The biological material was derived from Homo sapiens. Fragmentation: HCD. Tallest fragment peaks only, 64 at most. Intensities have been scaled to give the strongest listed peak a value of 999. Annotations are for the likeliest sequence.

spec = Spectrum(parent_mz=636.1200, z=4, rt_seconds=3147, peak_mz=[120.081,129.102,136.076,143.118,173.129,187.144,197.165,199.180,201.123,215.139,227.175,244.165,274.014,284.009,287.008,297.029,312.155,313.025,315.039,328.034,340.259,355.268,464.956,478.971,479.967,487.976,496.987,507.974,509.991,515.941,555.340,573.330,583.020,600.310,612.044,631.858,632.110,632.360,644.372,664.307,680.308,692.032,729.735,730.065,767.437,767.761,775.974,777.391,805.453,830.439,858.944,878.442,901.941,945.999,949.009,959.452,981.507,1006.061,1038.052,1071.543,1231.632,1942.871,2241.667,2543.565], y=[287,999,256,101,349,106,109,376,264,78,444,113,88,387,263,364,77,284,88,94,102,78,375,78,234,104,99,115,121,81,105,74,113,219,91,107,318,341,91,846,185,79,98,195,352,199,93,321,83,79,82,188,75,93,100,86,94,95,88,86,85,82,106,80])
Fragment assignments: 664.307 -> y6 | 777.391 -> y7 +I | 878.442 -> y8 +T | 692.032 -> y19^3 | 729.735 -> y20^3 +L | 767.437 -> y21^3 +L | 355.268 -> b3 +KLL | 775.974 -> b14^2 | 555.340 -> b15^3 +L | 129.102 -> y1-18 | 600.310 -> y6-64 | 858.944 -> y15-17^2 | 631.858 -> precursor-17^4 | 730.065 -> y20^3 13C
Hits:
  KLLLLAGVDRLDKDLTIGQM[Oxidation]QGK - 0.90
Molecular formula: C111H197N31O34S; Precursor mass error: +5.9 ppm; Share of listed intensity explained: 32%; Bond coverage: 7 of 22; Source protein: Protein phosphatase methylesterase 1 (PPME1, Q9Y570); Protein positions: 316-338; Species: Homo sapiens; Precursor neutral mass: 2540.451 Da; Order not shown by the fragments: K1-L2, L5-D14, G18-K23